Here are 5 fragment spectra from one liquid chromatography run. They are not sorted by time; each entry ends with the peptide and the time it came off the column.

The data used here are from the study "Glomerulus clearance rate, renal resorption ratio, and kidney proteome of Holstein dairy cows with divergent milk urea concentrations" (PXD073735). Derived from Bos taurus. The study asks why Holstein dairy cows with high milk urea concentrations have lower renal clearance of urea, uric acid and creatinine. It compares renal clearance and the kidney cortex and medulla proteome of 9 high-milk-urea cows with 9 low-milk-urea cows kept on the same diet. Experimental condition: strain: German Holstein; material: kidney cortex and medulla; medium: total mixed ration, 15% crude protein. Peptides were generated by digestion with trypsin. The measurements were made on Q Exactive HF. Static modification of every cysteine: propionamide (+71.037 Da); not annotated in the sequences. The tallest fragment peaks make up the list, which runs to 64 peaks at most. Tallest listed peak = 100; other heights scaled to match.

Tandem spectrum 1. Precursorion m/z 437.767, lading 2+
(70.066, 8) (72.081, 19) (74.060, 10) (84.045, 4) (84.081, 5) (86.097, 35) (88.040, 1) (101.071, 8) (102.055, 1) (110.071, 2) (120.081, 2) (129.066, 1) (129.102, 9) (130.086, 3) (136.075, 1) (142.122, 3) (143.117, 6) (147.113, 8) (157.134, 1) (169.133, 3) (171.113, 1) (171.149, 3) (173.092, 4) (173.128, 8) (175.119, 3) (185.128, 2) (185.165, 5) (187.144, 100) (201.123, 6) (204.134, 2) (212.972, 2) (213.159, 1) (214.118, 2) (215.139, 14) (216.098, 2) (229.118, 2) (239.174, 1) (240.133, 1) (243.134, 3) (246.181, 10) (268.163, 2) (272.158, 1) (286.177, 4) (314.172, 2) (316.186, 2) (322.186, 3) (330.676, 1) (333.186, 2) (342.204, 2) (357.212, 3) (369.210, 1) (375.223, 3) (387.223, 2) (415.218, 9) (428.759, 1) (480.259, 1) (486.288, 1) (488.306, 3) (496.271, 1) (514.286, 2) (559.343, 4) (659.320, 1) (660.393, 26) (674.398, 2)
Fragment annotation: {"147.113": "y1 +K", "246.181": "y2 +V", "375.223": "y3 +E", "488.306": "y4 +L", "559.343": "y5 +A", "660.393": "y6 +T", "215.139": "b2 +TI", "316.186": "b3 +T", "387.223": "b4 +A", "129.102": "y1-H2O", "130.086": "y1-NH3", "357.212": "y3-H2O", "322.186": "y6-NH3++", "369.210": "b4-H2O", "74.060": "a1", "187.144": "a2", "428.759": "p-H2O++", "157.134": "internal AL-CO", "173.092": "internal TA", "185.128": "internal AL", "201.123": "internal EV-CO", "229.118": "internal EV", "243.134": "internal LE", "268.163": "internal ITA-H2O", "286.177": "internal ITA", "314.172": "internal ALE", "342.204": "internal LEV", "415.218": "internal TALE", "72.081": "immonium V", "84.045": "immonium E-H2O", "84.081": "immonium K-NH3", "86.097": "immonium L/I", "102.055": "immonium E"}
Sequence: TITALEVK
Estimated probability: 99%
Retention time: 43.9 min

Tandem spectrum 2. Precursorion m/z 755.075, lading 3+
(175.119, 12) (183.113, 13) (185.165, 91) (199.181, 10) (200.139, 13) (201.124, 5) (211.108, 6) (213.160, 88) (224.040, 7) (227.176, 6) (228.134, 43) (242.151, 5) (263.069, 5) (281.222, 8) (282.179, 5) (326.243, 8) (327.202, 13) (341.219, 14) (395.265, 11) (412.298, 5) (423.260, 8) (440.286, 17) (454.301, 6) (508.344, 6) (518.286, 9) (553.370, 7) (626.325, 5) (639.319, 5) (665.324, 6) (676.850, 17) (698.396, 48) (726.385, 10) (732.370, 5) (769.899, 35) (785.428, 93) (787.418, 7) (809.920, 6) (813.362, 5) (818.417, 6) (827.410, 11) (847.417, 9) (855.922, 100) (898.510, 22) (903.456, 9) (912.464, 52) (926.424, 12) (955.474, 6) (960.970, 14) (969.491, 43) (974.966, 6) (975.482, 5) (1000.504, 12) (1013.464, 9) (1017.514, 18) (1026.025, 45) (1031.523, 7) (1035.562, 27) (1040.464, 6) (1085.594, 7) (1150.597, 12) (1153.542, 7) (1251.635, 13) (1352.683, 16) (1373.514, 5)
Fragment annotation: {"175.119": "y1 +R", "698.396": "y7", "785.428": "y8 +S", "898.510": "y9 +I", "1035.562": "y10 +H", "518.286": "y10++", "1150.597": "y11 +D", "1251.635": "y12 +T", "626.325": "y12++", "1352.683": "y13 +T", "676.850": "y13++", "726.385": "y14++ +V", "769.899": "y15++ +S", "827.410": "y16++ +D", "855.922": "y17++ +G", "912.464": "y18++ +L", "969.491": "y19++ +N", "1026.025": "y20++ +L", "213.160": "b2 +VL", "326.243": "b3 +L", "440.286": "b4 +N", "553.370": "b5 +L", "818.417": "y16-H2O++", "847.417": "y17-NH3++", "903.456": "y18-H2O++", "960.970": "y19-NH3++", "1017.514": "y20-NH3++", "423.260": "b4-NH3", "185.165": "a2", "183.113": "internal VT-H2O", "199.181": "internal LL-CO", "200.139": "internal LN-CO", "201.124": "internal VT", "227.176": "internal LL", "228.134": "internal LN", "341.219": "internal LLN", "454.301": "internal LLNL"}
Sequence: VLLNLGDSVTTDHISPAGNIAR
Estimated probability: 99%
Retention time: 78.1 min

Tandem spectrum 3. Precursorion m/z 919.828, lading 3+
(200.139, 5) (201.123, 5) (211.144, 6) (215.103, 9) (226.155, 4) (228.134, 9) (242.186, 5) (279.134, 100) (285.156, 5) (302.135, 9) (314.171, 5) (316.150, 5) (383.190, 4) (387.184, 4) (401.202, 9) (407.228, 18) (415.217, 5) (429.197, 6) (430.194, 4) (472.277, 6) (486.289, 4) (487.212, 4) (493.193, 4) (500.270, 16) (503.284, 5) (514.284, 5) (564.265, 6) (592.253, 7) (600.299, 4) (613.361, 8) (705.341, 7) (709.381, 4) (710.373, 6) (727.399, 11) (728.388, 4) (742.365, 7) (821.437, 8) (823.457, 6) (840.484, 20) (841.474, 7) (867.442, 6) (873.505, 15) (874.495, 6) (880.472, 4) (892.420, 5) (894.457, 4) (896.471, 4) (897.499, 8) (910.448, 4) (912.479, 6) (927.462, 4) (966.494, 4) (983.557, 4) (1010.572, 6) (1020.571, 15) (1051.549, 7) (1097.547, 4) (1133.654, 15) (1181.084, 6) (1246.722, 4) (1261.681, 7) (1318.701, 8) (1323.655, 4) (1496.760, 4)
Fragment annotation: {"279.134": "y2 +PY", "407.228": "y3 +K", "821.437": "y7", "1051.549": "y9 +MV", "1261.681": "y11 +PL", "1318.701": "y12 +G", "401.202": "b4", "500.270": "b5 +V", "613.361": "b6 +I", "727.399": "b7 +N", "840.484": "b8 +I", "897.499": "b9 +G", "1010.572": "b10 +I", "503.284": "y4-NH3", "383.190": "b4-H2O", "709.381": "b7-H2O", "710.373": "b7-NH3", "823.457": "b8-NH3", "880.472": "b9-NH3", "472.277": "a5", "200.139": "internal IN-CO", "201.123": "internal VT", "211.144": "internal PL", "215.103": "internal DV", "226.155": "internal KP", "228.134": "internal IN", "242.186": "internal LK", "285.156": "internal NIG", "302.135": "internal TEA", "314.171": "internal EAL", "316.150": "internal TDV", "415.217": "internal TEAL"}
Sequence: AITDVINIGIGGSDLGPLMVTEALKPY
Estimated probability: 99%
Retention time: 88.4 min

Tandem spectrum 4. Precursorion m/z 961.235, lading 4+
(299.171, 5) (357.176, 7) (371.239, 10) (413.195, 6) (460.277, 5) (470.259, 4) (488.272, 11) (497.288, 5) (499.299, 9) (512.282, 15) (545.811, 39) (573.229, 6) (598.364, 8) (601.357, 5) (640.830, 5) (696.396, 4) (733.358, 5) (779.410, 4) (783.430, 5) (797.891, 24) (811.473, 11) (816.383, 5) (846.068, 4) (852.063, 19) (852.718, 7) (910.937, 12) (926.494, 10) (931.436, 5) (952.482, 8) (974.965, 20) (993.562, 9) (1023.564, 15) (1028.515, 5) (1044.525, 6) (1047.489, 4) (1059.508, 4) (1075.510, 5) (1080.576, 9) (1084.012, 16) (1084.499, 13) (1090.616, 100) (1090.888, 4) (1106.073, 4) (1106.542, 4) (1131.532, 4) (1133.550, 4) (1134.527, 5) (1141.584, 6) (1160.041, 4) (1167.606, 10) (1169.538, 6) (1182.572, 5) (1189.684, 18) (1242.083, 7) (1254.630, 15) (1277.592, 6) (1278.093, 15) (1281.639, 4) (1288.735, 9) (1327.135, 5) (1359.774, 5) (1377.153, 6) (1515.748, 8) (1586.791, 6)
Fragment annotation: {"696.396": "y6", "783.430": "y7 +S", "993.562": "y9 +PI", "497.288": "y9++", "1090.616": "y10 +P", "545.811": "y10++", "1189.684": "y11 +V", "1288.735": "y12 +V", "1359.774": "y13 +A", "1281.639": "y23++", "413.195": "b3 +FQH", "931.436": "b8", "1044.525": "b9 +I", "640.830": "b11++ +HV", "733.358": "b13++ +GQ", "797.891": "b14++ +E", "910.937": "b16++ +PE", "974.965": "b17++ +Q", "1084.012": "b18++ +W[Dioxidation]", "1134.527": "b19++ +T", "1242.083": "b21++ +SQ", "1277.592": "b22++ +A", "852.063": "b22+++", "1327.135": "b23++ +V", "488.272": "y9-H2O++", "1075.510": "b18-NH3++", "1169.538": "b20-NH3++", "299.171": "internal QAV", "573.229": "internal PEQW[Dioxidation]", "1278.093": "b22++ isotope"}
Sequence: FQHFATQAIHVGQEPEQW[Dioxidation]TSQAVVPPISLSTTFK
Estimated probability: 90%
Retention time: 87.8 min

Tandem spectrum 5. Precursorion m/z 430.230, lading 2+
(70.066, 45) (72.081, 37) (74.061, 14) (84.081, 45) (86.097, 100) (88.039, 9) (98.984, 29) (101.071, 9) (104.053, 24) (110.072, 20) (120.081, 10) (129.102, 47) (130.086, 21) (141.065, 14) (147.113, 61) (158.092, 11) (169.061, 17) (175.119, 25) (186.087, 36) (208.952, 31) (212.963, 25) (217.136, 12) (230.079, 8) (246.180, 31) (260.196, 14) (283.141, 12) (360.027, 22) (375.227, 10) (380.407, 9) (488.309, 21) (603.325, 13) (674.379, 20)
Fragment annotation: {"147.113": "y1 +K", "246.180": "y2 +V", "375.227": "y3 +E", "488.309": "y4 +L", "603.325": "y5 +D", "674.379": "y6 +A", "186.087": "b2 +AN", "129.102": "y1-H2O", "130.086": "y1-NH3", "169.061": "b2-NH3", "158.092": "a2", "72.081": "immonium V", "84.081": "immonium K-NH3", "86.097": "immonium L/I", "88.039": "immonium D"}
Sequence: ANADLEVK
Estimated probability: 99%
Retention time: 24.7 min